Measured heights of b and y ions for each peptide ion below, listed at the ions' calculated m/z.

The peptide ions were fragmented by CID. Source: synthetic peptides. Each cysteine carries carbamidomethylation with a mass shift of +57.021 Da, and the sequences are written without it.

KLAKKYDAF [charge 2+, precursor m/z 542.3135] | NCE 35
166.09 9 y1+
221.16 1 b4++
237.12 15 y2+
242.19 9 b2+
285.21 2 b5++
313.22 7 b3+
322.16 1 y5++
352.15 2 y3+
366.74 1 b6++
386.21 1 y6++
421.72 4 y7++
424.26 34 b7++
441.32 21 b4+
459.77 100 b8++
478.27 67 y8++
515.21 7 y4+
569.41 14 b5+
643.31 29 y5+
732.48 10 b6+
771.40 19 y6+
842.44 85 y7+
847.50 26 b7+
918.54 8 b8+
955.52 62 y8+

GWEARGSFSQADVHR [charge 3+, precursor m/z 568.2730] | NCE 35
175.12 4 y1+
206.13 3 y3++
244.11 19 b2+
263.64 2 y4++
299.16 4 y5++
312.18 10 y2+
329.16 1 b6++
363.19 4 y6++
372.67 1 b7++
373.15 3 b3+
406.70 15 y7++
411.25 19 y3+
444.19 6 b4+
446.21 3 b8++
480.24 9 y8++
489.73 9 b9++
523.75 3 y9++
526.27 43 y4+
552.27 5 y10++
553.75 14 b10++
589.27 10 b11++
597.31 54 y5+
600.29 5 b5+
630.32 6 y11++
646.79 7 b12++
657.31 6 b6+
665.83 35 y12++
696.32 2 b13++
725.37 13 y6+
730.36 100 y13++
744.34 9 b7+
764.85 18 b14++
812.40 10 y7+
823.40 1 y14++
891.41 20 b8+
959.47 2 y8+
978.44 8 b9+
1046.50 1 y9+
1103.52 1 y10+
1106.50 3 b10+
1177.54 1 b11+
1259.62 1 y11+
1292.57 2 b12+
1391.63 1 b13+

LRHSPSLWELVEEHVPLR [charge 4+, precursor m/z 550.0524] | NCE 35
165.43 1 b4+++
175.12 3 y1+
193.13 1 y3++
204.13 1 b3++
207.80 1 y5+++
247.65 2 b4++
264.49 1 b7+++
270.19 3 b2+
288.20 2 y2+
293.83 1 y7+++
296.17 3 b5++
311.20 5 y5++
326.52 1 b8+++
326.85 1 y8+++
339.69 12 b6++
364.55 3 y9+++
369.53 1 b9+++
375.72 11 y6++
385.26 38 y3+
396.23 19 b7++
407.22 6 b10+++
407.25 6 b3+
407.56 6 y10+++
440.24 11 y7++
440.25 11 b11+++
469.59 25 y11+++
483.26 2 b12+++
484.32 18 y4+
489.27 53 b8++
489.77 53 y8++
494.28 15 b4+
507.28 8 y12+++
526.28 4 b13+++
536.29 24 y13+++
546.31 1 y9++
553.79 4 b9++
568.64 18 y14+++
571.96 14 b14+++
591.34 4 b5+
597.65 5 y15+++
604.98 5 b15+++
610.84 86 y10++
621.38 9 y5+
637.34 6 b16+++
643.34 2 y16+++
659.87 16 b11++
678.37 13 b6+
695.37 10 y17+++
703.88 100 y11++
724.39 15 b12++
750.43 6 y6+
760.42 20 y12++
788.91 8 b13++
791.45 26 b7+
803.93 10 y13++
852.46 7 y14++
857.44 7 b14++
879.47 9 y7+
895.98 1 y15++
955.50 1 b16++
964.50 1 y16++
977.53 3 b8+
978.54 2 y8+
1042.56 1 y17++
1091.62 1 y9+
1106.57 1 b9+
1219.66 1 b10+
1220.66 1 y10+
1406.74 1 y11+

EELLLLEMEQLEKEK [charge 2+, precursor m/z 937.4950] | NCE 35
276.16 2 y2+
372.18 16 b3+
404.25 15 y3+
452.24 1 y7++
485.26 16 b4+
517.76 1 y8++
533.29 11 y4+
582.28 4 y9++
598.34 17 b5+
638.83 2 y10++
646.38 12 y5+
695.37 14 y11++
711.43 11 b6+
751.91 25 y12++
774.44 18 y6+
799.92 2 b13++
808.45 42 y13++
840.47 11 b7+
864.44 2 b14++
872.97 18 y14++
903.48 26 y7+
971.51 7 b8+
1034.52 62 y8+
1100.55 10 b9+
1163.56 93 y9+
1228.61 10 b10+
1276.65 100 y10+
1341.70 11 b11+
1389.73 49 y11+
1470.74 8 b12+
1502.81 7 y12+
1598.83 2 b13+
1615.90 1 y13+
1727.88 10 b14+
1744.94 1 y14+

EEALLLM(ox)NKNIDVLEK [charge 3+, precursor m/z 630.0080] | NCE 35
195.12 1 y3++
259.09 1 b2+
276.16 1 y2+
302.17 1 y5++
330.13 1 b3+
358.71 1 y6++
389.24 1 y3+
415.73 1 y7++
443.21 1 b4+
479.78 1 y8++
488.31 2 y4+
529.78 1 b9++
536.80 4 y9++
556.30 1 b5+
586.80 1 b10++
603.33 15 y5+
610.32 31 y10++
643.34 1 b11++
666.86 95 y11++
669.38 2 b6+
700.86 1 b12++
716.42 7 y6+
723.41 100 y12++
779.95 12 y13++
806.93 1 b14++
815.47 16 y14++
816.42 4 b7+
830.46 7 y7+
879.99 1 y15++
930.46 1 b8+
958.56 1 y8+
1058.56 1 b9+
1072.60 1 y9+

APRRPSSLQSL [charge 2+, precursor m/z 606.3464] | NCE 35
219.13 11 y2+
325.20 7 b3+
333.20 10 b6++
347.19 8 y3+
376.71 10 b7++
433.25 6 b8++
444.25 15 y8++
460.28 9 y4+
481.30 62 b4+
497.28 52 b9++
522.30 47 y9++
540.80 100 b10++
547.31 12 y5+
578.35 12 b5+
665.38 2 b6+
731.39 33 y7+
752.42 1 b7+
865.50 1 b8+
887.49 22 y8+
993.56 3 b9+
1043.60 3 y9+
1080.59 3 b10+

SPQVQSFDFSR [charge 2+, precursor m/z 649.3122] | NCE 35
185.09 1 b2+
262.15 6 y2+
313.15 9 b3+
336.16 1 y5++
409.22 21 y3+
412.22 28 b4+
443.71 2 y7++
493.24 1 y8++
524.25 26 y4+
540.28 23 b5+
557.27 12 y9++
605.80 33 y10++
627.31 8 b6+
671.31 24 y5+
758.35 76 y6+
774.38 3 b7+
886.41 100 y7+
889.41 12 b8+
985.47 49 y8+
1036.47 3 b9+
1113.53 16 y9+
1123.51 1 b10+
1210.59 1 y10+

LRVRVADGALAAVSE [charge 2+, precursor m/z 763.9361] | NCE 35
235.09 2 y2+
270.19 1 b2+
334.16 2 y3+
369.26 3 b3+
405.75 32 b7++
434.26 1 b8++
469.78 3 b9++
476.24 3 y5+
525.36 5 b4+
526.32 5 b10++
561.84 6 b11++
579.81 3 y12++
589.32 6 y6+
597.36 23 b12++
624.43 4 b5+
629.34 1 y13++
646.89 16 b13++
660.36 3 y7+
690.41 29 b14++
695.47 10 b6+
717.38 18 y8+
810.49 100 b7+
832.40 1 y9+
867.52 2 b8+
903.44 2 y10+
938.55 1 b9+
1002.51 1 y11+
1051.64 1 b10+
1122.67 1 b11+
1158.61 1 y12+
1193.71 1 b12+
1257.68 3 y13+
1292.78 1 b13+
1379.81 1 b14+

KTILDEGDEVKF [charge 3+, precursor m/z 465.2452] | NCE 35
147.59 1 y2++
166.09 31 y1+
172.12 1 b3++
197.13 2 y3++
230.15 2 b2+
294.18 12 y2+
319.16 7 y5++
343.23 8 b3+
347.67 18 y6++
350.70 15 b6++
379.21 7 b7++
393.25 28 y3+
412.20 10 y7++
436.72 28 b8++
456.32 79 b4+
469.71 1 y8++
501.24 23 b9++
522.29 21 y4+
526.25 10 y9++
550.78 16 b10++
571.34 15 b5+
582.79 7 y10++
614.82 100 b11++
633.32 7 y11++
637.32 12 y5+
694.34 13 y6+
700.39 14 b6+
757.41 5 b7+
823.38 1 y7+
872.44 1 b8+
1001.48 1 b9+
1100.55 7 b10+